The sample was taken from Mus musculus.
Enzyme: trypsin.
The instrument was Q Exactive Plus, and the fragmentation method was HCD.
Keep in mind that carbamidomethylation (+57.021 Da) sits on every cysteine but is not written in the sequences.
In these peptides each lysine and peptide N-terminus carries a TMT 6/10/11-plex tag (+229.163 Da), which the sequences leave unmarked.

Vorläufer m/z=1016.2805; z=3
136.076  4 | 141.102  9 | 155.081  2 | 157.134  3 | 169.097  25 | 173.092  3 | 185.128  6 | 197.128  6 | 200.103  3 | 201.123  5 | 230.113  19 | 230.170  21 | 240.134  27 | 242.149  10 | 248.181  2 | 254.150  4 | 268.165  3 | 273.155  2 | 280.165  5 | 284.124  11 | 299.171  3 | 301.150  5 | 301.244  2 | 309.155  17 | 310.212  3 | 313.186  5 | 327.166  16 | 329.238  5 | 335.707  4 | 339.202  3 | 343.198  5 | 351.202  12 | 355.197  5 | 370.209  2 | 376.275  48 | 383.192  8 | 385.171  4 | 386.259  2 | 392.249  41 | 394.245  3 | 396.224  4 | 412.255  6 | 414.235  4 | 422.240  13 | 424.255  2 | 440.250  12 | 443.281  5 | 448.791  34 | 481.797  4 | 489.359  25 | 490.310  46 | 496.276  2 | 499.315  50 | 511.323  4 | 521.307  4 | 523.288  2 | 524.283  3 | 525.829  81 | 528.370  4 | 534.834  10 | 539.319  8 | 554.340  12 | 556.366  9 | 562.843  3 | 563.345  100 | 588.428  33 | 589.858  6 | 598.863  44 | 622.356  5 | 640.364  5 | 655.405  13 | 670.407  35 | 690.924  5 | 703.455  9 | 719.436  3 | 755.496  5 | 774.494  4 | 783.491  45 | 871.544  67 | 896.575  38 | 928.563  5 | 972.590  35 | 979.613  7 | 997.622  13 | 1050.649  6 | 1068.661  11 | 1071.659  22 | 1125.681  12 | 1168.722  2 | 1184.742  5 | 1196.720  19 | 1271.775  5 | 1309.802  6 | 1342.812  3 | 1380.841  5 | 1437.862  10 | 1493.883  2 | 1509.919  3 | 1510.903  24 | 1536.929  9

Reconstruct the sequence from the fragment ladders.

Neutral precursor mass: 3045.820 Da, from m/z 1016.2805 at charge 3+.

y series, C-terminal residue first, counted from water plus a proton (19.018):
y1 376.275: +357.257 = K(+229.16)
y2 489.359: +113.084 = L/I
y3 588.428: +99.069 = V
y4 703.455: +115.027 = D
y5 774.494: +71.039 = A
y6 871.544: +97.050 = P
y7 972.590: +101.046 = T
y8 1071.659: +99.069 = V
y9 1184.742: +113.083 = L/I
y10 1271.775: +87.033 = S
y11 1342.812: +71.037 = A
y13 1510.903: +168.091 = a gap that could be A + P
Taking the last y ion from MH+ leaves 1535.92 = an unresolved gap

The b ladder begins at 1.007 (a proton) and is read from the N-terminus:
b1 329.238: +328.231 = V with the terminal +229.16
b2 386.259: +57.021 = G
b3 443.281: +57.022 = G
b4 556.366: +113.085 = L/I
b5 670.407: +114.041 = N
b6 783.491: +113.084 = L/I
b7 896.575: +113.084 = L/I
b8 997.622: +101.047 = T
b9 1068.661: +71.039 = A
b10 1125.681: +57.020 = G
b11 1196.720: +71.039 = A
b12 1309.802: +113.082 = L/I
b13 1380.841: +71.039 = A
b14 1437.862: +57.021 = G
b15 1536.929: +99.067 = V

These steps get as far as VGGLNLLTAGALAGV[168.091]ASLVTPADVLK, leaving the gaps open. L is written for L/I.

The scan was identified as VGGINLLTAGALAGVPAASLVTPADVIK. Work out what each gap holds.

Gap 168.091 -> PA (168.090)
The whole peptide comes to 3045.821 Da, against 3045.820 measured.

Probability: 0.99
Peak labels: y1+ +K at 376.275, y2+ +I at 489.359, y3+ +V at 588.428, y4+ +D at 703.455, y5+ +A at 774.494, y6+ +P at 871.544, y7+ +T at 972.590, y8+ +V at 1071.659, y9+ +L at 1184.742, y10+ +S at 1271.775, y11+ +A at 1342.812, y13+ +PA at 1510.903, b1+ +V at 329.238, b2+ +G at 386.259, b3+ +G at 443.281, b4+ +I at 556.366, b5+ +N at 670.407, b6+ +L at 783.491, b7+ +L at 896.575, b8+ +T at 997.622, b9+ +A at 1068.661, b10+ +G at 1125.681, b11+ +A at 1196.720, b12+ +L at 1309.802, b13+ +A at 1380.841, b14+ +G at 1437.862, b15+ +V at 1536.929, y13-NH3+ at 1493.883, b8-H2O+ at 979.613, b9-H2O+ at 1050.649, a1+ at 301.244, a4+ at 528.370, a6+ at 755.496, a11+ at 1168.722, internal AGA at 200.103, internal TAG at 230.113, internal PAA at 240.134, internal GAL at 242.149, internal GVP at 254.150, internal VPA at 268.165, internal PAD at 284.124, internal TAGA at 301.150, internal AGAL at 313.186, internal PAAS at 327.166, internal VPAA at 339.202, internal LTAG at 343.198, internal PADV at 383.192, internal TPAD at 385.171, internal PAASL at 440.250, internal PADVI at 496.276, internal PAASLV at 539.319, cleaved tag at 230.170